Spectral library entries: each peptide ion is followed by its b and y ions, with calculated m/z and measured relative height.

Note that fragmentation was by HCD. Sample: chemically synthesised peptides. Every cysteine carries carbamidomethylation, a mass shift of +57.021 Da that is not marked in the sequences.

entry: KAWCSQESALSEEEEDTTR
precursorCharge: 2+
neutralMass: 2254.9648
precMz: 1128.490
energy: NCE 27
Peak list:
1095.444   100 y9, 1208.528   68 y10, 1366.597   56 y12, 1161.536   49 b10, 377.214   48 y3, 890.383   39 b7, 386.219   39 b3, 1279.565   36 y11,
879.369   32 y7, 546.249   29 b4, 1495.639   28 y13, 1710.730   25 y15, 1008.412   24 y8, 1048.452   21 b9, 977.415   19 b8, 621.284   18 y5,
175.119   15 y1
END

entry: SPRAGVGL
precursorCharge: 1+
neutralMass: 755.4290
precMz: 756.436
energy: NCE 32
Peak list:
572.352   100 y6, 341.193   79 b3, 625.342   45 b7, 185.092   26 b2, 568.320   19 b6, 416.250   19 y5, 669.404   18 y7, 412.230   16 b4
END

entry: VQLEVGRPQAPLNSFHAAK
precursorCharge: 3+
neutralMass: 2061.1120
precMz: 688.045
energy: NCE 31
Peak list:
918.000   100 y17 2+, 228.134   67 b2, 861.458   42 y16 2+, 796.936   27 y15 2+, 747.402   23 y14 2+, 341.218   19 b3, 774.389   14 y7, 426.246   10 y4,
289.187   9 y3, 984.526   8 y9, 492.767   4 y9 2+, 1280.675   4 y12, 982.029   4 y18 2+, 470.261   4 b4, 147.113   3 y1, 660.346   3 y6,
504.285   3 b9 2+, 218.150   3 y2, 1078.600   3 b10, 573.314   2 y5, 1055.563   2 y10, 887.473   2 y8, 640.841   2 y12 2+, 718.891   2 y13 2+,
782.452   1 b7, 1175.653   1 b11, 528.285   1 y10 2+, 569.329   1 b5, 922.992   1 b17 2+, 387.698   1 y7 2+, 391.730   1 b7 2+
END

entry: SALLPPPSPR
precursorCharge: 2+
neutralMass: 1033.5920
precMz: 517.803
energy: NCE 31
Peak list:
650.362   100 y6, 272.160   45 b3, 325.685   33 y6 2+, 553.309   11 y5, 277.158   9 y5 2+, 159.076   7 b2, 456.257   6 y4, 763.435   6 b8,
763.446   6 y7, 385.245   3 b4, 876.530   1 y8, 175.119   1 y1, 382.227   1 y7 2+, 482.297   1 b5
END

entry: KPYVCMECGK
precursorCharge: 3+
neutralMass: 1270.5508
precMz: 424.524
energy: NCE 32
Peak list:
147.113   100 y1, 364.165   82 y3, 488.287   80 b4, 493.208   55 y4, 624.248   50 y5, 389.218   48 b3, 226.155   40 b2, 204.134   39 y2,
648.317   31 b5, 784.279   10 y6, 195.113   9 b3 2+, 247.107   7 y4 2+
END

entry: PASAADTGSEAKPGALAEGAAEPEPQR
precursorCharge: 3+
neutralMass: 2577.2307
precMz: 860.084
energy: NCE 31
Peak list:
626.326   100 y5, 1492.739   97 y15, 954.464   71 y9, 954.477   71 y19 2+, 169.097   67 b2, 256.129   59 b3, 1154.544   53 y11, 1033.511   45 y21 2+,
1083.506   43 y10, 400.230   42 y3, 327.166   41 b4, 826.405   37 y7, 1205.578   34 y25 2+, 513.230   33 b6, 746.873   32 y15 2+, 398.203   26 b5,
755.368   25 y6, 1126.543   24 y23 2+, 958.411   20 b11, 175.119   18 y1, 897.442   18 y8, 1086.506   17 b12, 1267.628   15 y12, 1241.096   14 y26 2+,
982.987   14 y20 2+, 614.278   11 b7, 1162.062   11 y24 2+, 846.439   11 y17 2+, 810.921   10 y16 2+, 1183.559   10 b13, 1395.686   9 y14, 812.894   8 b18 2+
END

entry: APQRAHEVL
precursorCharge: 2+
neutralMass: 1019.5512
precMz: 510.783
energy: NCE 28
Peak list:
395.701   100 b7 2+, 445.236   78 b8 2+, 475.264   21 y8 2+, 661.353   16 b6, 790.395   14 b7, 331.180   11 b6 2+, 231.170   8 y2, 852.469   5 y7,
524.294   3 b5, 132.102   3 y1, 497.272   3 y4, 453.257   2 b4, 724.410   2 y6, 169.097   2 b2, 889.464   1 b8, 949.521   1 y8,
426.738   1 y7 2+, 568.309   1 y5
END

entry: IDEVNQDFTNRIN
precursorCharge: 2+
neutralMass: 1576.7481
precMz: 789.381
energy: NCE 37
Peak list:
229.118   100 b2, 358.161   67 b3, 764.405   50 y6, 1121.533   46 y9, 879.432   36 y7, 1007.490   24 y8, 617.337   23 y5, 516.289   14 y4,
133.061   11 y1, 1220.602   9 y10, 402.246   8 y3, 1332.618   5 b11, 1464.671   5 y12, 457.229   4 b4, 246.145   3 y2, 1349.644   3 y11
END

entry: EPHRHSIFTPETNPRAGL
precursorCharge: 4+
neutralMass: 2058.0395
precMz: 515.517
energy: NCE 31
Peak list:
513.314   100 y5, 553.281   42 b9 2+, 627.357   19 y6, 132.102   16 y1, 728.405   16 y7, 257.161   15 y5 2+, 657.322   14 b5, 502.757   13 b8 2+,
666.328   13 b11 2+, 227.103   11 b2, 643.322   7 b17 3+, 600.636   5 b15 3+, 857.448   5 y8, 429.222   4 b7 2+, 429.227   4 y8 2+, 416.262   4 y4,
260.160   3 y3, 189.123   3 y2, 1105.554   3 b9, 601.807   3 b10 2+, 601.812   3 y11 2+, 314.182   2 y6 2+, 372.680   2 b6 2+
END